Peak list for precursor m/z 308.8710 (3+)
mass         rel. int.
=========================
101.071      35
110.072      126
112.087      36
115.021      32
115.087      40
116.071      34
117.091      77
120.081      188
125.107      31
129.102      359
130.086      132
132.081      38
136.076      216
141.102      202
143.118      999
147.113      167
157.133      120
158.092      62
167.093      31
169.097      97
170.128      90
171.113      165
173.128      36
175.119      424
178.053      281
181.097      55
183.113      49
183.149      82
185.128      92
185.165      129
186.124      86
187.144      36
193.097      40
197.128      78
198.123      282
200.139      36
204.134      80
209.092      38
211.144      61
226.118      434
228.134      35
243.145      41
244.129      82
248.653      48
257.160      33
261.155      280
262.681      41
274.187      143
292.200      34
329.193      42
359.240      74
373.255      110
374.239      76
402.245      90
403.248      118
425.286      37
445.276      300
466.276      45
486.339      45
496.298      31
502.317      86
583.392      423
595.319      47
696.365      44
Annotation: 112.087 R-NH3 immonium, 129.102 a1, 158.092 y1-NH3, 175.119 y1, 186.124 a2, 257.160 y2-NH3, 274.187 y2, 292.200 y5^2, 373.255 y3, 486.339 y4, 583.392 y5
Proposed peptides: {"(+57.02)-VGKPLVVR": 0.55, "VGK(+57.02)PLVVR": 0.15}
Precursor neutral mass: 923.591 Da

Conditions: The sample was sourced from Macrostomum lignano. The study identifies the proteins behind temporary adhesion in the flatworm Macrostomum lignano. Adhesive footprints from intact and tail-amputated worms, deglycosylated tail tissue, and lectin PNA pull-downs with blocked-lectin controls were analysed by LC-MS/MS after digestion with different proteases. Conditions of this sample: strain: DV1; material: adhesive footprints. Enzyme used for proteolysis: trypsin. Instrument = Q Exactive; fragmentation = HCD.